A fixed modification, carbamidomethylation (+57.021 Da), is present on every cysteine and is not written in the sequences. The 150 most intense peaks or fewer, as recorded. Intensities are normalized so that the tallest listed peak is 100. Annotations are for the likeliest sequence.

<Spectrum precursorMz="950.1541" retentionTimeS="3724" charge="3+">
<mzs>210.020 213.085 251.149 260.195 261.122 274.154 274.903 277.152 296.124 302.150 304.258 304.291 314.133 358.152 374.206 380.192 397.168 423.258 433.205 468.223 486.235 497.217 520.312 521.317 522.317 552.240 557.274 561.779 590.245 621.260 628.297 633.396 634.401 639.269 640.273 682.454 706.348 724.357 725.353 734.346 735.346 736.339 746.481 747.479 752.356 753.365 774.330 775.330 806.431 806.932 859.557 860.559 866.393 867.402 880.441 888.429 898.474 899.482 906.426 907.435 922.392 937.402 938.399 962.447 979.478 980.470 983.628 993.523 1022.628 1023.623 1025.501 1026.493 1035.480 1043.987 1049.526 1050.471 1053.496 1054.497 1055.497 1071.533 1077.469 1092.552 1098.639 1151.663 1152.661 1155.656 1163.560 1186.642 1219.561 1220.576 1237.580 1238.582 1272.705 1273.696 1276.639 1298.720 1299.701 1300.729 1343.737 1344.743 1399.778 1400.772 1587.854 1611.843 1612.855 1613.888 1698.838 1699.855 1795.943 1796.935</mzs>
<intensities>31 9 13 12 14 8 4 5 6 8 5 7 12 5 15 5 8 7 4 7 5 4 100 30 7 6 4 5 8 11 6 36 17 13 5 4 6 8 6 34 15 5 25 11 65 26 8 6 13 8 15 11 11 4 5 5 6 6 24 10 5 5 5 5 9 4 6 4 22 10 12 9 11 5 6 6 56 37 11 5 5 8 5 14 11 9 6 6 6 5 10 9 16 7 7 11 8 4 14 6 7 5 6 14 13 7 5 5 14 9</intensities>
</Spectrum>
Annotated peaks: 260.195 y2, 423.258 y3, 520.312 y4, 633.396 y5, 746.481 y6, 859.557 y7, 1022.628 y8, 1151.663 y9, 1298.720 y10, 1399.778 y11, 1611.843 y13, 806.431 y13^2, 1795.943 y15, 898.474 y15^2, 251.149 b2, 380.192 b3, 552.240 b5, 639.269 b6, 752.356 b7, 906.426 b9, 1053.496 b10, 1237.580 b12, 621.260 b6-H2O, 734.346 b7-H2O, 888.429 b9-H2O, 1035.480 b10-H2O, 1219.561 b12-H2O, 724.357 a7, 1025.501 a10, 213.085 internal PD, 261.122 internal PY, 277.152 internal YL, 296.124 internal PDT-H2O, 302.150 internal PGF, 314.133 internal PDT, 374.206 internal LPY, 397.168 internal PSPD, 486.235 internal PGFPS, 590.245 internal PDTFE, 521.317 y4 13C, 522.317 y4 13C2, 634.401 y5 13C, 640.273 b6 13C, 735.346 b7-H2O 13C, 747.479 y6 13C, 753.365 b7 13C, 806.932 y13^2 13C, 860.559 y7 13C, 907.435 b9 13C, 1023.623 y8 13C, 1054.497 b10 13C, 1055.497 b10 13C2, 1152.661 y9 13C, 1238.582 b12 13C, 1400.772 y11 13C, 1612.855 y13 13C, 1796.935 y15 13C
Interpretation: LHEGDSLPGFPSPDTFEYLILPYLK
Match confidence: 0.99
Modifications: none
Mass error: +1.2 ppm
Intensity explained: 72%
Protein match: Dynamin-related protein DRPB (TGGT1_321620, A0A125YT61)
Location: 438-462
Precursor neutral mass: 2847.440 Da
Residues the ladder does not order: L1-H2, G4-D5, P8-G9, P11-S12, P13-D14, L24-K25

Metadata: The biological source of the sample is Toxoplasma gondii GT1. Protease for the digest: trypsin. Data acquired on Q Exactive.